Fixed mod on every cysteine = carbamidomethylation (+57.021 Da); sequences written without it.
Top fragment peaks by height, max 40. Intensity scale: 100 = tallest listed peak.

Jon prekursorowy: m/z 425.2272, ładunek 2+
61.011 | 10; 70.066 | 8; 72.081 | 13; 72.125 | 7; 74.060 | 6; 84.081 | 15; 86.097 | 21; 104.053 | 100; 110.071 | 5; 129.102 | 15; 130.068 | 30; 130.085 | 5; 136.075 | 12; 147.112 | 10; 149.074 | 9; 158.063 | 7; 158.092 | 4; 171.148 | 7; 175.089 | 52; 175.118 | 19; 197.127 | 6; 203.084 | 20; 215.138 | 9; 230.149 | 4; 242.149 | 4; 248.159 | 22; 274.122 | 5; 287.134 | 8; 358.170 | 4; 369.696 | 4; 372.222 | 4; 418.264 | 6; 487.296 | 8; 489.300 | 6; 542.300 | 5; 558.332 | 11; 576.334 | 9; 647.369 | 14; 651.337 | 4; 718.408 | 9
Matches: {"MAASAGITK": "99%"}
Calculated mass: 848.4426 Da
Mass error: -3.2 ppm
Explained intensity: 67%
Cleavages seen: 7 of 8
Protein match: HU, DNA-binding transcriptional regulator, beta subunit (hupB, A0A0K2G735)
Location: 10-18
Species: Nitrospira moscoviensis
Stretches of unproven order: G6-I7
Ion assignments: {"147.112": "y_1 +K", "248.159": "y_2 +T", "418.264": "y_4 +GI", "489.300": "y_5 +A", "576.334": "y_6 +S", "647.369": "y_7 +A", "718.408": "y_8 +A", "203.084": "b_2 +MA", "274.122": "b_3 +A", "129.102": "y_1-H2O", "130.085": "y_1-NH3", "230.149": "y_2-H2O", "175.089": "a_2", "197.127": "internal IT-H2O", "215.138": "internal IT", "242.149": "internal AGI", "287.134": "internal ASAG", "74.060": "imm. T", "84.081": "imm. K-NH3", "86.097": "imm. L/I", "104.053": "imm. M"}

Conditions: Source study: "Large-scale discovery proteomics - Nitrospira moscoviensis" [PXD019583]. The sample under study is from Nitrospira moscoviensis. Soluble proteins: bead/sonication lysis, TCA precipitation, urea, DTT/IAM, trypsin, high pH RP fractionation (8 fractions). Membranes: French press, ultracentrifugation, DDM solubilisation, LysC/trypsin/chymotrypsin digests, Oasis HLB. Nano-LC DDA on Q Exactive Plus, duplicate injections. The sample: run type: fraction series; strain: M-1; genome: NZ_CP011801.1; material: cells; medium: NOB mineral salts medium with nitrite; setting: membrane bioreactor, steady state; extract: soluble protein fraction, high pH reversed-phase fractionated; fraction: high pH fraction 3. The digestion used trypsin.